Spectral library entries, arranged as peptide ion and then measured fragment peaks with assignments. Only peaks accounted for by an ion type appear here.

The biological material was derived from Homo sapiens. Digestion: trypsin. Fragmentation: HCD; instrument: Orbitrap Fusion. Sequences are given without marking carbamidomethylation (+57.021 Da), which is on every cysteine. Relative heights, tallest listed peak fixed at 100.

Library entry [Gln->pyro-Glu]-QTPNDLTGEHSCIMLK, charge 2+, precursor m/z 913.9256
m=129.102 i=26 "y1-H2O"
m=130.086 i=17 "y1-NH3"
m=147.113 i=34 "y1"
m=212.102 i=19 "int(PN)"
m=260.197 i=34 "y2"
m=327.131 i=100 "int(PND)"
m=391.238 i=24 "y3"
m=539.212 i=64 "b5"
m=664.350 i=23 "y5"
m=751.387 i=28 "y6"
m=807.881 i=35 "y14^2"
m=888.446 i=36 "y7"
m=905.416 i=21 "p-NH3^2"
m=1074.507 i=57 "y9"
m=1175.557 i=60 "y10"
m=1436.623 i=20 "b13"
Posterior probability: 0.99

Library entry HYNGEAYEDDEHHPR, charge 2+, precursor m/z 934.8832
m=272.173 i=50 "y2"
m=273.136 i=54 "a2"
m=301.129 i=100 "b2"
m=397.162 i=44 "b3-H2O"
m=409.231 i=25 "y3"
m=546.289 i=41 "y4"
m=601.231 i=13 "b5"
m=672.270 i=27 "b6"
m=675.334 i=47 "y5"
m=790.360 i=36 "y6"
m=905.375 i=18 "y7"
m=926.380 i=31 "p-NH3^2"
m=1034.430 i=20 "y8"
m=1197.503 i=33 "y9"
m=1268.541 i=38 "y10"
m=1454.596 i=37 "y12"
m=1568.648 i=73 "y13"
m=1731.700 i=16 "y14"
Posterior probability: 0.99

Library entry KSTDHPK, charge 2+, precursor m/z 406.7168
m=129.102 i=100 "y1-H2O"
m=130.086 i=10 "y1-NH3"
m=147.113 i=18 "y1"
m=226.154 i=14 "y2-H2O"
m=244.165 i=33 "y2"
m=569.277 i=11 "b5"
m=666.327 i=13 "b6"
m=684.335 i=43 "y6"
Posterior probability: 0.90

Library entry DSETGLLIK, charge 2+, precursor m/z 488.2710
m=129.102 i=82 "y1-H2O"
m=130.086 i=35 "y1-NH3"
m=147.113 i=95 "y1"
m=175.072 i=87 "a2"
m=185.055 i=27 "b2-H2O"
m=203.066 i=12 "b2"
m=242.185 i=12 "y2-H2O"
m=260.197 i=100 "y2"
m=272.161 i=44 "int(TGL)"
m=284.196 i=22 "int(GLL)"
m=314.100 i=15 "b3-H2O"
m=373.281 i=25 "y3"
m=385.243 i=39 "int(TGLL)"
m=543.384 i=49 "y5"
m=644.434 i=92 "y6"
m=755.468 i=16 "y7-H2O"
m=773.472 i=37 "y7"
Posterior probability: 0.99

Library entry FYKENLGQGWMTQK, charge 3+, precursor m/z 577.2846
m=120.081 i=100 "Imm-F"
m=129.102 i=40 "y1-H2O"
m=130.086 i=12 "y1-NH3"
m=136.076 i=62 "Imm-Y"
m=147.113 i=26 "y1"
m=159.091 i=22 "Imm-W"
m=186.087 i=16 "int(GQ)"
m=230.114 i=11 "int(TQ)"
m=244.107 i=13 "int(GW)"
m=257.160 i=8 "y2-H2O"
m=258.144 i=15 "y2-NH3"
m=275.171 i=8 "y2"
m=283.144 i=35 "a2"
m=376.221 i=27 "y3"
m=489.255 i=8 "y4-H2O"
m=507.260 i=28 "y4"
m=568.275 i=8 "b4"
m=682.321 i=16 "b5"
m=693.346 i=13 "y5"
m=710.358 i=11 "y12^2"
m=750.359 i=52 "y6"
m=860.401 i=8 "y7-H2O"
m=918.417 i=10 "y8-NH3"
m=935.438 i=19 "y8"
Posterior probability: 0.99

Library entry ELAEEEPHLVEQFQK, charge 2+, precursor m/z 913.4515
m=120.080 i=10 "Imm-F"
m=129.102 i=18 "y1-H2O"
m=147.113 i=19 "y1"
m=201.087 i=22 "int(AE)"
m=215.139 i=46 "a2"
m=235.118 i=16 "int(PH)"
m=241.082 i=12 "int(EE-H2O)"
m=243.133 i=24 "b2"
m=257.161 i=10 "y2-H2O"
m=258.145 i=11 "y2-NH3"
m=259.093 i=16 "int(EE)"
m=275.171 i=11 "y2"
m=296.161 i=14 "b3-H2O"
m=314.172 i=13 "b3"
m=330.127 i=20 "int(AEE)"
m=422.237 i=18 "y3"
m=443.213 i=11 "b4"
m=550.302 i=13 "y4"
m=563.309 i=21 "y9^2"
m=576.313 i=12 "int(PHLVE)"
m=679.342 i=34 "y5"
m=704.376 i=14 "int(PHLVEQ)"
m=747.871 i=9 "y12-H2O^2"
m=778.404 i=25 "y6"
m=792.389 i=16 "y13^2"
m=891.490 i=23 "y7"
m=904.453 i=13 "p-H2O^2"
m=904.950 i=28 "p-NH3^2"
m=917.405 i=11 "b8-H2O"
m=935.408 i=13 "b8"
m=1028.550 i=17 "y8"
m=1108.574 i=12 "y9-NH3"
m=1125.612 i=100 "y9"
m=1147.565 i=16 "b10"
m=1254.659 i=11 "y10"
Posterior probability: 0.99